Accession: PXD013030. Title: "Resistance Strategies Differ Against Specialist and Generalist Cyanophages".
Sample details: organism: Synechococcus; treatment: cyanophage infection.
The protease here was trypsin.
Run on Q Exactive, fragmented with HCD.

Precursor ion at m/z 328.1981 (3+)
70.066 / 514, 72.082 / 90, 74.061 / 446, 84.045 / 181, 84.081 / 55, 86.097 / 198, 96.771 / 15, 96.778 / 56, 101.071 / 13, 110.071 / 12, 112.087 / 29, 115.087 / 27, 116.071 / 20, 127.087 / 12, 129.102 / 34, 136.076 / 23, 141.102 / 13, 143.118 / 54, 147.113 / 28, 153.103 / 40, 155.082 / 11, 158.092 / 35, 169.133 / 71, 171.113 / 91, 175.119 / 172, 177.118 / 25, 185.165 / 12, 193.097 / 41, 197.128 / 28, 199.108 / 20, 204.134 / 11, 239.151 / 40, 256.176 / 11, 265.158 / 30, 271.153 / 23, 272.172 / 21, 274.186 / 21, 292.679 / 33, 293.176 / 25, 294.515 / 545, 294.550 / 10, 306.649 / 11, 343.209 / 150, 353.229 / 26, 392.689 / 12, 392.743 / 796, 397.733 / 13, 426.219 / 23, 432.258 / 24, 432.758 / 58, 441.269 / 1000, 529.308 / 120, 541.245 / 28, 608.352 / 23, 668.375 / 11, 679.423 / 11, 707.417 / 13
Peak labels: 175.119 = y1 +R, 274.186 = y2 +V, 432.258 = y4 +SA, 529.308 = y5 +P, 265.158 = y5(2+), 343.209 = y6(2+) +R, 392.743 = y7(2+) +V, 441.269 = y8(2+) +P, 294.515 = y8(3+), 199.108 = b2 +TP, 158.092 = y1-NH3, 256.176 = y2-H2O, 432.758 = y8-NH3(2+), 74.061 = a1, 171.113 = a2, 169.133 = internal PV-CO, 197.128 = internal PV, 353.229 = internal PVR, 608.352 = internal PVRPSA, 70.066 = imm P, 72.082 = imm V, 112.087 = imm R-NH3
Likeliest peptide: TPVRPSAVR
How sure: secure
Not ruled out: none in contention
Chemical formula: C42H75N15O12
Explained intensity: 79%
Cleavages seen: 7 of 8
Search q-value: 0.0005
Residues whose order the peaks leave open: S6-A7